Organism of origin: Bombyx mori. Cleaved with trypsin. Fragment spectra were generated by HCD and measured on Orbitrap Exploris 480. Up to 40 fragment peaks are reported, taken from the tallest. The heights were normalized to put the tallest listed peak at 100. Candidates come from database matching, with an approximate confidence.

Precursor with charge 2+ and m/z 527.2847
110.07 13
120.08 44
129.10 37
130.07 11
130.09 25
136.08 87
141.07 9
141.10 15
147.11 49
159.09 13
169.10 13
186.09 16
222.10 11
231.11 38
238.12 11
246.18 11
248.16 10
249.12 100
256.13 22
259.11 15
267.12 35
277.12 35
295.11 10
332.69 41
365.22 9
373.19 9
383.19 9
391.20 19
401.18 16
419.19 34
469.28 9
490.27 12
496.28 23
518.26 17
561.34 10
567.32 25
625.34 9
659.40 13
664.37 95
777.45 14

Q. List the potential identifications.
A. EFLPASYVK
Match probability: 0.99
Other candidates: none

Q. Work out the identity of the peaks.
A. 120.08 is imm. F | 129.10 is y1-H2O | 130.09 is y1-NH3 | 136.08 is imm. Y | 141.10 is internal PA-CO | 147.11 is y1 | 169.10 is internal PA | 238.12 is internal PAS-H2O | 246.18 is y2 | 249.12 is a2 | 256.13 is internal PAS | 259.11 is b2-H2O | 277.12 is b2 | 332.69 is y6 2+ | 419.19 is internal PASY | 496.28 is y4 | 518.26 is internal PASYV | 567.32 is y5 | 664.37 is y6 | 777.45 is y7